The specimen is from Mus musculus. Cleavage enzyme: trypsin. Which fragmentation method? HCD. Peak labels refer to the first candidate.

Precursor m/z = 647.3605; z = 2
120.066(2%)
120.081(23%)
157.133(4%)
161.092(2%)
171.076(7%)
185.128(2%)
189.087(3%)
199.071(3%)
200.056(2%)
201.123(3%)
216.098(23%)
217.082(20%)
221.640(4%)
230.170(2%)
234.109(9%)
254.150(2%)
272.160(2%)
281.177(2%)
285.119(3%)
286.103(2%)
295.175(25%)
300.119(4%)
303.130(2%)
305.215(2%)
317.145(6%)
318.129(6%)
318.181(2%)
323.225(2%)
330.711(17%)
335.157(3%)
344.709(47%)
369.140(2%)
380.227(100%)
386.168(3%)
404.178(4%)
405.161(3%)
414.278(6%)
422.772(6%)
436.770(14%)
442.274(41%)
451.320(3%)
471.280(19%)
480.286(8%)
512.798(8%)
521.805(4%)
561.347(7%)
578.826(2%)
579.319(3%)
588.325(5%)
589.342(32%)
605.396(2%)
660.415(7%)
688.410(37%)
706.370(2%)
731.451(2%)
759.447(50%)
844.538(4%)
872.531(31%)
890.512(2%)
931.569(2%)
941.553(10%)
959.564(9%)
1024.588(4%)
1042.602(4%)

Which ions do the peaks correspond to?
380.227 → b4++
759.447 → b4
442.274 → b1
688.410 → b3
589.342 → b2
872.531 → b5
120.081 → immonium F
216.098 → y2-H2O
217.082 → y2-NH3
471.280 → b6-H2O++
436.770 → b5++
941.553 → b6-H2O
234.109 → y2
959.564 → b6
480.286 → b6++
561.347 → a2
171.076 → internal ST-H2O
660.415 → a3
317.145 → y3-H2O
318.129 → y3-NH3
414.278 → a1
404.178 → y4-H2O
1042.602 → b7-H2O
844.538 → a5
157.133 → internal AL-CO
521.805 → b7-H2O++
405.161 → y4-NH3
189.087 → internal ST
579.319 → b8-NH3++
335.157 → y3
201.123 → internal LS
285.119 → internal STN-H2O
272.160 → internal ALS
185.128 → internal AL
578.826 → b8-H2O++
305.215 → whole tag
254.150 → internal ALS-H2O
318.181 → internal FVA
931.569 → a6
731.451 → a4
120.066 → y1
303.130 → internal STN
161.092 → internal ST-CO

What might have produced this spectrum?
(tmtpro)-HFVALSTNT
Assignment confidence: confident, 99%